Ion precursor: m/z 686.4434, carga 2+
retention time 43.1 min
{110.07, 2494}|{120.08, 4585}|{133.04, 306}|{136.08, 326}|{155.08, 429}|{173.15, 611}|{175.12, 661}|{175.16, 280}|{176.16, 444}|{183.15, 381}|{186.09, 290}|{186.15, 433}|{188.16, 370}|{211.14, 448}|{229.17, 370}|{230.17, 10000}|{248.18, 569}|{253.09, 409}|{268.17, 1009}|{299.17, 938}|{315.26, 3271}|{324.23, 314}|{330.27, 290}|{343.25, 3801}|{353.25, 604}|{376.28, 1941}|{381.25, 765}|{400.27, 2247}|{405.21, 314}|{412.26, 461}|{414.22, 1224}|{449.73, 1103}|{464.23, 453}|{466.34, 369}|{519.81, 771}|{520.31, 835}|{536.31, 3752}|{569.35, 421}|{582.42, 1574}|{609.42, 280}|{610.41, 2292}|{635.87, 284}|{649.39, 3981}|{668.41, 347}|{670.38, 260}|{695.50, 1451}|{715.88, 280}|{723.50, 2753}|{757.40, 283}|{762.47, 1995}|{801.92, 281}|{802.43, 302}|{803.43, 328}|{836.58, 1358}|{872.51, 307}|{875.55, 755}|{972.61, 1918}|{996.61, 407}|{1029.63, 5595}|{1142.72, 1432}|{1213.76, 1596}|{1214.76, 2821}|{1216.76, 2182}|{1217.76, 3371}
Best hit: (tmt)-IGPLIIC(cam)K(tmt) 50%; alternatively (tmt)-IGPLLIC(cam)K(tmt) 50%
I/L variants: identical fragment masses.
Fragment annotation for the leading candidate:
  133.04 imm. C(cam)
  155.08 int(GP)
  183.15 int(PL-CO)
  211.14 int(PL)
  230.17 whole tag
  268.17 int(GPL)
  315.26 a1
  324.23 int(PLI)
  343.25 b1
  376.28 y1
  381.25 int(GPLI)
  400.27 b2
  536.31 y2
  582.42 a4
  610.41 b4
  649.39 y3
  695.50 a5
  723.50 b5
  762.47 y4
  836.58 b6
  875.55 y5
  972.61 y6
  996.61 b7
  1029.63 y7

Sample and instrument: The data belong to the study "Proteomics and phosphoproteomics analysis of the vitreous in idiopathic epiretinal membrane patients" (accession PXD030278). Taxon: Homo sapiens. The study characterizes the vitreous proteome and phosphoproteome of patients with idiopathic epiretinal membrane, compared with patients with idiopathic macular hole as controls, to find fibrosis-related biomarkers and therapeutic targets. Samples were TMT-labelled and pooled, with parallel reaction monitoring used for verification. Conditions of this sample: material: vitreous humor. Protease: trypsin. Mass spectrometer Orbitrap Exploris 480, fragmentation HCD.